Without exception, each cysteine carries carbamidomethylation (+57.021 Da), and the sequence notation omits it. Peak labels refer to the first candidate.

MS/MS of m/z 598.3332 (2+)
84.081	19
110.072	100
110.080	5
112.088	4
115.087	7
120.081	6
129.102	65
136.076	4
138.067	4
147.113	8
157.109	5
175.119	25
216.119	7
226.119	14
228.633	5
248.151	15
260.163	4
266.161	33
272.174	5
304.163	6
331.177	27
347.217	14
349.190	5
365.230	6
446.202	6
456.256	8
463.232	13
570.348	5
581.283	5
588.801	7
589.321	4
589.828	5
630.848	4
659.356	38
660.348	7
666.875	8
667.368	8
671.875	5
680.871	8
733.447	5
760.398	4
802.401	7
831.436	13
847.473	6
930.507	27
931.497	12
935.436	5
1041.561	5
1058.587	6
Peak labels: 84.081 (imm. K-NH3), 110.072 (imm. H), 129.102 (y1-H2O), 147.113 (y1), 248.151 (b2-H2O), 266.161 (b2), 331.177 (y2-H2O), 347.217 (b3-H2O), 349.190 (y2), 365.230 (b3), 446.202 (y3-NH3), 463.232 (y3), 589.321 (prec-H2O 2+), 589.828 (prec-NH3 2+), 659.356 (y5), 733.447 (b7), 760.398 (y6), 831.436 (y7), 847.473 (b8), 930.507 (y8), 1041.561 (y9-NH3), 1058.587 (y9)
Interpretation: HKVATPVNW[Oxidation]K (good, 90%)
PTMs: oxidation on W9 | Chemical formula: C55H86N16O14 | Intensity explained: 69% | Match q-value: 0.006 | Source protein: Anti-oxydant protein, AhpC/TSA family (FRAAL0302, Q0RTW8) | Position in protein: 172-181 | Species: Frankia alni | Measured neutral mass: 1194.652 Da

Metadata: This one is from Frankia alni ACN14a. Recorded for this sample: strain: ACN14a. Proteins were cut into peptides with trypsin. Spectrometer: Q Exactive.